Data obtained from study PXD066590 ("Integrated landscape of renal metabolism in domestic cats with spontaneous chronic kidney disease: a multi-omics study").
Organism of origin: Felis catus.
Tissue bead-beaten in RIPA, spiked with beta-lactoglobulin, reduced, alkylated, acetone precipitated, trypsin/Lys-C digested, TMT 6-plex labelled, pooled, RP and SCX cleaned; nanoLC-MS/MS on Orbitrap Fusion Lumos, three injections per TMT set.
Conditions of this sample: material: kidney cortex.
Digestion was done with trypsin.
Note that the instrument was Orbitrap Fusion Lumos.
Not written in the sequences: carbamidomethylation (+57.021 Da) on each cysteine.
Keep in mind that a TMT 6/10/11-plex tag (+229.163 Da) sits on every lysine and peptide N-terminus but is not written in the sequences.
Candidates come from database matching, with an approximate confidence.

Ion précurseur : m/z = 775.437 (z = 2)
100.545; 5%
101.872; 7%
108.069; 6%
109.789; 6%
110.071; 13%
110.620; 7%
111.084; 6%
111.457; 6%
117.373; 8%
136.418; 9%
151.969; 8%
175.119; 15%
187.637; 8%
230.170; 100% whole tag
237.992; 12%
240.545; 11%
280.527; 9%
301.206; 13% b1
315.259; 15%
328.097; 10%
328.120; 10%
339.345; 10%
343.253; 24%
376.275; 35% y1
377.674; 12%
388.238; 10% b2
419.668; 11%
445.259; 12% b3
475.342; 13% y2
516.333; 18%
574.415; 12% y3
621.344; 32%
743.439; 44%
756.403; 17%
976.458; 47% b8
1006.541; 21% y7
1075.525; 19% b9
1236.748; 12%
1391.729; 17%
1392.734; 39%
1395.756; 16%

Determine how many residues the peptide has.
The peptide is 11 residues long.

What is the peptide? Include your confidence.
1. ASGVEGMDVVK | very high, 99%

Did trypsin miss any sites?
The peptide contains none.

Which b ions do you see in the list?
b1, b2, b3, b8 and b9.

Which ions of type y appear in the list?
y1, y2, y3 and y7.

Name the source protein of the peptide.
hexokinase (HK1, A0ABI7Y7U3), residues 316 to 326.